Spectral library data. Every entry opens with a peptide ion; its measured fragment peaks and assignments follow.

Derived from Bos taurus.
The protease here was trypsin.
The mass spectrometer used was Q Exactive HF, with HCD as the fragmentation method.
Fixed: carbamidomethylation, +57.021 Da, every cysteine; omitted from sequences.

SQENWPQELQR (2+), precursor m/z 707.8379
m/z:147.11, relInt:2
m/z:158.43, relInt:1
m/z:159.09, relInt:6, id:imm W
m/z:166.15, relInt:2
m/z:175.12, relInt:7, id:y1
m/z:181.06, relInt:5
m/z:185.09, relInt:2
m/z:199.07, relInt:4, id:b2-17
m/z:204.09, relInt:3
m/z:216.10, relInt:27, id:b2
m/z:216.25, relInt:21
m/z:226.08, relInt:2, id:EN-18 internal
m/z:244.09, relInt:5, id:EN internal
m/z:256.13, relInt:2
m/z:303.18, relInt:5, id:y2
m/z:303.98, relInt:4
m/z:327.13, relInt:2, id:b3-18
m/z:345.14, relInt:9, id:b3
m/z:375.20, relInt:3
m/z:385.71, relInt:2, id:y6^2+
m/z:392.24, relInt:2
m/z:402.18, relInt:3
m/z:403.18, relInt:3
m/z:416.26, relInt:9, id:y3
m/z:424.14, relInt:2
m/z:430.17, relInt:3, id:ENW internal
m/z:442.16, relInt:6, id:b4-17
m/z:459.18, relInt:6, id:b4
m/z:486.20, relInt:3
m/z:503.25, relInt:2
m/z:545.30, relInt:6, id:y4
m/z:600.24, relInt:7
m/z:611.22, relInt:2
m/z:617.27, relInt:6, id:a5
m/z:627.25, relInt:2, id:b5-18
m/z:628.24, relInt:6, id:b5-17
m/z:645.26, relInt:9, id:b5
m/z:673.36, relInt:5, id:y5
m/z:699.32, relInt:7, id:prec-17^2+
m/z:705.63, relInt:2
m/z:753.39, relInt:4, id:y6-17
m/z:770.41, relInt:100, id:y6
m/z:770.58, relInt:3
m/z:796.84, relInt:2
m/z:869.48, relInt:4
m/z:874.37, relInt:2
m/z:956.50, relInt:17, id:y7
m/z:1043.54, relInt:4
m/z:1054.50, relInt:2
m/z:1070.53, relInt:13, id:y8
m/z:1182.57, relInt:3, id:y9-17
m/z:1199.59, relInt:15, id:y9
Chance of being right: 99%

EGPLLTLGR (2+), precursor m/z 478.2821
m/z:143.08, relInt:5
m/z:143.12, relInt:3
m/z:147.11, relInt:6
m/z:155.12, relInt:6
m/z:159.09, relInt:4
m/z:169.06, relInt:4, id:b2-18
m/z:173.13, relInt:4
m/z:175.12, relInt:11, id:y1
m/z:183.15, relInt:17, id:PL-28 internal
m/z:187.11, relInt:4
m/z:197.13, relInt:5, id:LT-18 internal
m/z:201.12, relInt:16
m/z:211.14, relInt:11, id:PL internal
m/z:215.14, relInt:6, id:LT internal
m/z:216.33, relInt:11
m/z:216.36, relInt:32
m/z:232.14, relInt:10, id:y2
m/z:255.14, relInt:5
m/z:266.11, relInt:51, id:b3-18
m/z:283.20, relInt:5
m/z:303.98, relInt:13
m/z:345.23, relInt:12, id:y3
m/z:351.20, relInt:39
m/z:356.77, relInt:3
m/z:369.21, relInt:5
m/z:379.20, relInt:17, id:b4-18
m/z:385.25, relInt:20, id:y7^2+
m/z:391.22, relInt:4
m/z:427.78, relInt:4
m/z:446.27, relInt:100, id:y4
m/z:454.27, relInt:9
m/z:460.27, relInt:12
m/z:559.36, relInt:67, id:y5
m/z:611.33, relInt:7, id:b6
m/z:672.43, relInt:20, id:y6
m/z:712.38, relInt:6
m/z:713.38, relInt:12
m/z:714.38, relInt:12
m/z:729.44, relInt:4
m/z:769.50, relInt:5, id:y7
m/z:779.62, relInt:3
m/z:813.45, relInt:5
Chance of being right: 99%